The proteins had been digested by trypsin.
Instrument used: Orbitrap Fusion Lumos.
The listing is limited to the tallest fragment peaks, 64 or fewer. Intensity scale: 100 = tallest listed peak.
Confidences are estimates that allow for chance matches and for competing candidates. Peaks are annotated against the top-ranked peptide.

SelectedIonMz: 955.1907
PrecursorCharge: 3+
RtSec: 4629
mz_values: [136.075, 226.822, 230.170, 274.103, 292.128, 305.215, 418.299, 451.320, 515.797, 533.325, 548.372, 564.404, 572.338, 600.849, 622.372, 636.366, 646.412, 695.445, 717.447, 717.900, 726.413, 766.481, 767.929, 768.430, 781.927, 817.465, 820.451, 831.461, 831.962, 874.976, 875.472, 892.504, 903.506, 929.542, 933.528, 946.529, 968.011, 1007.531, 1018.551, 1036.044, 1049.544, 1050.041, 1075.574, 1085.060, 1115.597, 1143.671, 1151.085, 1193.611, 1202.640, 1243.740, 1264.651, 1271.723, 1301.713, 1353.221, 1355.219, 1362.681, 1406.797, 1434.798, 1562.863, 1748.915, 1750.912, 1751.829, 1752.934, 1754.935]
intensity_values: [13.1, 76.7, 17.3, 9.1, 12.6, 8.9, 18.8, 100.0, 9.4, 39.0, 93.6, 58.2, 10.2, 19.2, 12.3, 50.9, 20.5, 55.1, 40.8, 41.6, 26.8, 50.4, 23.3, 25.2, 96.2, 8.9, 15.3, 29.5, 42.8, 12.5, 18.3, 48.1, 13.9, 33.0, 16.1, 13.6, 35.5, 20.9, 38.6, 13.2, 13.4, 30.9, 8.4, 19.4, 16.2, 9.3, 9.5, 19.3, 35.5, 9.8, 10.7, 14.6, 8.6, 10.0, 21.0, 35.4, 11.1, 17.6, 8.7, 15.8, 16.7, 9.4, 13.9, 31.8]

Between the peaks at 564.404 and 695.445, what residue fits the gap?
The two peaks differ by 131.041; this matches methionine (M), residue mass 131.040.

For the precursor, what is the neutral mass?
Result 2862.550 Da; calc: (m/z − 1.00728) × 3.

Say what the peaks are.
m/z 136.075: imm(Y)
m/z 274.103: SGE internal
m/z 292.128: YQ internal
m/z 305.215: tag ion
m/z 451.320: y1
m/z 515.797: b6++
m/z 564.404: y2
m/z 572.338: b7++
m/z 600.849: b8++
m/z 636.366: b9++
m/z 695.445: y3
m/z 717.900: b10++
m/z 766.481: y4
m/z 781.927: b11++
m/z 820.451: b4
m/z 831.461: b12++
m/z 831.962: b12++ 13C
m/z 874.976: b13++
m/z 875.472: b13++ 13C
m/z 929.542: y5
m/z 933.528: b5
m/z 968.011: b15++
m/z 1049.544: b16++
m/z 1050.041: b16++ 13C
m/z 1085.060: b17++
m/z 1115.597: y7
m/z 1143.671: b7
m/z 1202.640: y8
m/z 1243.740: a9
m/z 1271.723: b9
m/z 1301.713: y9
m/z 1406.797: a10
m/z 1434.798: b10
m/z 1562.863: b11

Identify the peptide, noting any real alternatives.
- [TMTpro]-ERTELPIGAYQVSGEYAMIK[TMTpro] - confident
Probable co-eluting peptide: [TMTpro]-LDLAWDGTGEPK[TMTpro], 2+, precursor 955.52. Ions: b2 533.325, y2 548.372, b3 646.412, b4 717.447, y6 892.504, y7 1007.531, b6 1018.551, b7 1075.574, y8 1193.611, y9 1264.651, b10 1362.681